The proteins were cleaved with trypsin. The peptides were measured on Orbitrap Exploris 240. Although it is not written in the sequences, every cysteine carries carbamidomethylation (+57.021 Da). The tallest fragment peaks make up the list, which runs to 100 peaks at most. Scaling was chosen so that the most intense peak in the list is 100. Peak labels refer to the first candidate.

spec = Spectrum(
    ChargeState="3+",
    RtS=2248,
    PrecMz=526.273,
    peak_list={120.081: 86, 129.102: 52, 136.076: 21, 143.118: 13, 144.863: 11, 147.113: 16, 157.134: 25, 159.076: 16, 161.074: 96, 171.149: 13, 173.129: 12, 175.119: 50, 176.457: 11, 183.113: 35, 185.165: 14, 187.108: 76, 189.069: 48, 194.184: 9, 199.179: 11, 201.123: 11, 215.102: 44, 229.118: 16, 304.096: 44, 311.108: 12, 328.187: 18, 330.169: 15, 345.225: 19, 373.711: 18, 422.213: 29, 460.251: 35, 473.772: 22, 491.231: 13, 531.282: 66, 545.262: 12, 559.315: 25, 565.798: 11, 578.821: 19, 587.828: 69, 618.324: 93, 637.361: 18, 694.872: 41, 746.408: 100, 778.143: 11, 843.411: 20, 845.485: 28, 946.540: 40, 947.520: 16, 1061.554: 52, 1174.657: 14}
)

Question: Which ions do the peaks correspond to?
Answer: 175.119: y1 +R, 531.282: y4 +QVE, 618.324: y5 +S, 746.408: y6 +K, 373.711: y6^2+, 845.485: y7 +V, 946.540: y8 +T, 473.772: y8^2+, 1061.554: y9 +D, 1174.657: y10 +I, 587.828: y10^2+, 637.361: y11^2+ +V, 694.872: y12^2+ +D, 189.069: b2 +GM, 304.096: b3 +D, 578.821: y10-18^2+, 161.074: a2, 173.129: int(TV-28), 183.113: int(TV-18), 187.108: int(DV-28), 201.123: int(TV), 215.102: int(DV), 229.118: int(ID), 328.187: int(DVI)

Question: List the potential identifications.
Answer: GMDVIDTVKSQVER [firm, 99%]

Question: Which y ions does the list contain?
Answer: y1, y4, y5, y6, y7, y8, y9, y10, y11 and y12.

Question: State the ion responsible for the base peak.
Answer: The ion y6 accounts for m/z 746.408: the last 6 residues (KSQVER), charge 1+.

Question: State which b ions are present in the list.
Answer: b2 and b3.